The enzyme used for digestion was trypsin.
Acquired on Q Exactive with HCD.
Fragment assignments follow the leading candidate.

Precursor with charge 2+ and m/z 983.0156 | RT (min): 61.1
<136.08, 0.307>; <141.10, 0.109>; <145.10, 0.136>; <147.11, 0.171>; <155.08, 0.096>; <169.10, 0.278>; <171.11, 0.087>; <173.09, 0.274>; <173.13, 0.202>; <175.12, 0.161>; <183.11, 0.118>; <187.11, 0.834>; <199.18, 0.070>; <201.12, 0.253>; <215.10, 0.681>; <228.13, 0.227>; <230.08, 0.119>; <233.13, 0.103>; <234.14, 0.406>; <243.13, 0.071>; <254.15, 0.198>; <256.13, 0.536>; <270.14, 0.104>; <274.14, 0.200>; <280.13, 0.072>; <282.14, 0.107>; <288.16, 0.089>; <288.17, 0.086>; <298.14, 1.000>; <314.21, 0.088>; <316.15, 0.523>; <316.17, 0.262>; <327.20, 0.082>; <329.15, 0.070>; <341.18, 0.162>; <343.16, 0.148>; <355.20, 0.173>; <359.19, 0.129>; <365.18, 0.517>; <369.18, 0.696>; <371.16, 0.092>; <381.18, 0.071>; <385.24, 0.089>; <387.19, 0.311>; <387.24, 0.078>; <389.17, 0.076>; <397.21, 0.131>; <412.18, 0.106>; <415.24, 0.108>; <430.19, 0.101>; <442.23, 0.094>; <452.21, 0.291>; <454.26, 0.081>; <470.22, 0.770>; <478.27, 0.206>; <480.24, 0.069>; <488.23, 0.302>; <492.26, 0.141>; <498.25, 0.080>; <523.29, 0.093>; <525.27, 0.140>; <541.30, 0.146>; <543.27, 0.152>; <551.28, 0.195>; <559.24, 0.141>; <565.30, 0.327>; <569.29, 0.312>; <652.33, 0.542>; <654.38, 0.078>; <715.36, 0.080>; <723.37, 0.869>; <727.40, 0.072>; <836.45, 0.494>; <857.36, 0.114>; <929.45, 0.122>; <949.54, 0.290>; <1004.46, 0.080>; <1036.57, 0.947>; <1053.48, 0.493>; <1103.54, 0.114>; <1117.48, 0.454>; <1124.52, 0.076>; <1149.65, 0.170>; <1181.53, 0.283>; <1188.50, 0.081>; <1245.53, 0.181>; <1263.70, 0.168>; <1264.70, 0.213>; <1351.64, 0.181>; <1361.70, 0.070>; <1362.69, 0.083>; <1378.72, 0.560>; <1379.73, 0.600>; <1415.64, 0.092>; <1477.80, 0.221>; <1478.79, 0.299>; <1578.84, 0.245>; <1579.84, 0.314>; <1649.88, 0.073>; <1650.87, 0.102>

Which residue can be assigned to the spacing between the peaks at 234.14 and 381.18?
The difference is 147.04, which corresponds to methionine (M) with oxidation, residue mass 147.04.

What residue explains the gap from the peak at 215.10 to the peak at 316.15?
Taking the difference yields 101.05, in agreement with threonine (T), residue mass 101.05.

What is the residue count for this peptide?
The peptide is 19 residues long.

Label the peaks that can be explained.
298.14 = b3-H2O, 1036.57 = y10, 723.37 = y7, 187.11 = a2, 215.10 = b2, 652.33 = y6, 316.15 = b3, 836.45 = y8, 234.14 = y2, 387.19 = int. GTVE, 949.54 = y9, 1264.70 = y12 iso1, 147.11 = y1, 1149.65 = y11, 1263.70 = y12, 343.16 = int. VEN, 359.19 = int. VTGT, 929.45 = b9, 1650.87 = y16 iso1, 288.16 = a3, 385.24 = int. SLIA, 314.21 = int. ISL, 1649.88 = y16, 381.18 = y3

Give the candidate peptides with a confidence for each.
DVTGTVENISLIAASIM[Oxidation]SK
Probability: 98%

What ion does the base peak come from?
m/z 298.14, ion b3-H2O, the first 3 residues (DVT), charge 1+ after loss of water.

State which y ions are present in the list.
y1, y2, y3, y6, y7, y8, y9, y10, y11, y12 and y16.

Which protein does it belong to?
Pyrimidine-nucleoside phosphorylase (pdp, L7VRC3, Thermoclostridium stercorarium), residues 169 to 187.

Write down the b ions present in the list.
b2, b3 and b9.